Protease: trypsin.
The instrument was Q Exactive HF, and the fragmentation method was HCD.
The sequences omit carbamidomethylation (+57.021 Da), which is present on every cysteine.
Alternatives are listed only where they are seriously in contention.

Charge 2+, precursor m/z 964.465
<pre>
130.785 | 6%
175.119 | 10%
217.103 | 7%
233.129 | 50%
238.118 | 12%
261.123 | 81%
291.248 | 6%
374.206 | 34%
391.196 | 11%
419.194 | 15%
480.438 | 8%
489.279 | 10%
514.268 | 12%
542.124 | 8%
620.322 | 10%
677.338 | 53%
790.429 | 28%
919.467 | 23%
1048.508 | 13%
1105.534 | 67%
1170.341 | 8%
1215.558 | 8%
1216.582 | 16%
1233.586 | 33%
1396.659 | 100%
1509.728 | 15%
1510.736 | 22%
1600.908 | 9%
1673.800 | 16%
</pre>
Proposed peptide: GTPYIYQGEEIGMTNVR [very strong, 99%]
Calculated mass: 1926.9146 Da; Precursor neutral mass: 1926.915 Da; Stretches of unproven order: G1-Y4, T14-V16
Assignments: y1+ 175.119, y4+ 489.279, y5+ 620.322, y6+ 677.338, y7+ 790.429, y8+ 919.467, y9+ 1048.508, y10+ 1105.534, y11+ 1233.586, y12+ 1396.659, y13+ 1509.728, b4+ 419.194, y11-H2O+ 1215.558, y11-NH3+ 1216.582, b3-H2O+ 238.118, b5-H2O+ 514.268, a4+ 391.196, int. PY-CO 233.129, int. PY 261.123, int. PYI 374.206, y13+ 13C 1510.736